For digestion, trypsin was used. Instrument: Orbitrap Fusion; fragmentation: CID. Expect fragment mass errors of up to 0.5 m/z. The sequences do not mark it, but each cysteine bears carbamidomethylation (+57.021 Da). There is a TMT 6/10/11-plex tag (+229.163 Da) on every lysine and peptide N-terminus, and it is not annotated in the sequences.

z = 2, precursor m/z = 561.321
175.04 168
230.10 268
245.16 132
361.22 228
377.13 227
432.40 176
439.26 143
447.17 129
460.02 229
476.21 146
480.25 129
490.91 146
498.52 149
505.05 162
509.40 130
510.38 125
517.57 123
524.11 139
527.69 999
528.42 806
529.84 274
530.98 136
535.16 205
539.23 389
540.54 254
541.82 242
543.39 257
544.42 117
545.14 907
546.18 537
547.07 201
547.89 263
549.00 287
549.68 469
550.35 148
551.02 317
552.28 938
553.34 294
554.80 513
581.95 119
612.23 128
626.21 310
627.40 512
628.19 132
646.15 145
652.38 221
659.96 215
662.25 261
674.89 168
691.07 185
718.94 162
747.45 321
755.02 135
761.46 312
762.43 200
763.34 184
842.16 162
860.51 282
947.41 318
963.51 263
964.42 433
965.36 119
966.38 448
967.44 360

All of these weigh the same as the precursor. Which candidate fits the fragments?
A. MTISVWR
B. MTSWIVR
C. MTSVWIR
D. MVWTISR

Candidate D, MVWTISR.

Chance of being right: 0.99
Annotation: 175.04 -> y1, 476.21 -> y4, 662.25 -> y5, 761.46 -> y6, 361.22 -> b1, 747.45 -> b4, 860.51 -> b5, 947.41 -> b6, 245.16 -> y2-NH3, 552.28 -> precursor-H2O^2, 762.43 -> y6 13C